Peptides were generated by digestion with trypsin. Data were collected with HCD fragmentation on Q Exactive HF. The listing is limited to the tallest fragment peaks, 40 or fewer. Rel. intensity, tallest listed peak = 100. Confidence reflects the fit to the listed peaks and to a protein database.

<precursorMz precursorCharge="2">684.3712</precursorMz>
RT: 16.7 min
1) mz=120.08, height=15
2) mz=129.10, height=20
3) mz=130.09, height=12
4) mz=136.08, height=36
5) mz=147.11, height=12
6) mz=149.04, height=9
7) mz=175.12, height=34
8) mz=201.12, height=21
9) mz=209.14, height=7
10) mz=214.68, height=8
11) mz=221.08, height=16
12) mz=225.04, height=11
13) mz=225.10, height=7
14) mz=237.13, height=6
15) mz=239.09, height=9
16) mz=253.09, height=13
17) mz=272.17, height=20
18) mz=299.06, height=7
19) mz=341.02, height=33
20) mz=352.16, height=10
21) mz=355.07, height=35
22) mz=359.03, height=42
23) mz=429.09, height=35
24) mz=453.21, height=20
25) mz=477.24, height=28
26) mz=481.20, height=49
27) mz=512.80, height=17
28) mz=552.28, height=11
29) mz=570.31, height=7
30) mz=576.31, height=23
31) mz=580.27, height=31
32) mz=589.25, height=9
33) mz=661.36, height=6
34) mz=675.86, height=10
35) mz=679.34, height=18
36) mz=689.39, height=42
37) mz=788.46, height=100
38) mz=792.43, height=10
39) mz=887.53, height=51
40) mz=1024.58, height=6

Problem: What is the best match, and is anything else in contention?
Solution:
- DIDHVVLVGGSTR	99%

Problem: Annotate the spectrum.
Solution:
mz,ion
175.12,y1
201.12,a2
209.14,internal HV-CO
225.10,internal DH-CO
237.13,internal HV
253.09,internal DH
352.16,internal DHV
453.21,a4
477.24,y5
481.20,b4
512.80,y10++
552.28,a5
570.31,y11++
576.31,y6
580.27,b5
679.34,b6
689.39,y7
788.46,y8
792.43,b7
887.53,y9

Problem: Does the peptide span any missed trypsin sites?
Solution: Count: 0.